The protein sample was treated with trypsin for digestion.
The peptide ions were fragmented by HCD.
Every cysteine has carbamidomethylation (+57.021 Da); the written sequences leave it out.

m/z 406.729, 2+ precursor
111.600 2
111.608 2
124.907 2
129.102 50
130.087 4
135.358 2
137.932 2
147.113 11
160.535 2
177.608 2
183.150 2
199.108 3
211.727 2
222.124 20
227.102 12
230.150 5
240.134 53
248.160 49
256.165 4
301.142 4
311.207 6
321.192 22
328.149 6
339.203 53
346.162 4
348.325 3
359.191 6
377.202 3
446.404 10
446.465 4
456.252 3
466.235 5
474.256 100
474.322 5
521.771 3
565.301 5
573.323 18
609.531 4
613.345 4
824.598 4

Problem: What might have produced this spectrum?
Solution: [Gln->pyro-Glu]-QKVPETK
Confidence: high, 99%

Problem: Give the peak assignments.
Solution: {"y1-H2O": 129.102, "y1-NH3": 130.087, "y1": 147.113, "internal PE-CO": 199.108, "b2-H2O": 222.124, "internal PE": 227.102, "y2-H2O": 230.150, "b2": 240.134, "y2": 248.160, "a3": 311.207, "b3-H2O": 321.192, "internal PET": 328.149, "b3": 339.203, "y3-H2O": 359.191, "y3": 377.202, "y4": 474.256, "b5": 565.301, "y5": 573.323}